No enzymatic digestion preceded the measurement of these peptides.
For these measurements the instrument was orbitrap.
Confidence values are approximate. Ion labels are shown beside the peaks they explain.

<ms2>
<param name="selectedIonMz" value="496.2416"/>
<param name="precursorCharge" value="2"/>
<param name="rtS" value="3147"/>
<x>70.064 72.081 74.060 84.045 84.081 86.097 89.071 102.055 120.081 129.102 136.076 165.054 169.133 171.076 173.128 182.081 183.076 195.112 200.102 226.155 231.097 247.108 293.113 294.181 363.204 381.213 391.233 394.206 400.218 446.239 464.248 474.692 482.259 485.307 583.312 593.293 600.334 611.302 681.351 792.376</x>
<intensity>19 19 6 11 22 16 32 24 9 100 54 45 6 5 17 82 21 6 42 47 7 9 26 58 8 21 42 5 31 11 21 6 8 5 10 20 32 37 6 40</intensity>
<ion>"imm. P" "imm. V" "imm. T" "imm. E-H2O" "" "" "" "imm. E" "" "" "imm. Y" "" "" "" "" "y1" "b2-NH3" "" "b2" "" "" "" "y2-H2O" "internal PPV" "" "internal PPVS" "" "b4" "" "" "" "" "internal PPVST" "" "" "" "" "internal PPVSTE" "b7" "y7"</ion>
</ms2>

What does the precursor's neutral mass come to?
With 1.00728 as the proton mass, (m/z − 1.00728) × 2 = 990.469 Da.

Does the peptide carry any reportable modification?
No.

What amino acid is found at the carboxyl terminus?
Tyrosine, Y.

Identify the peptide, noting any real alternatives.
AQPPVSTEY
Probability: 0.99
Other possibilities: nothing close

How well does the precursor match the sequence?
Theory gives m/z 496.2402; the error is then +2.8 ppm.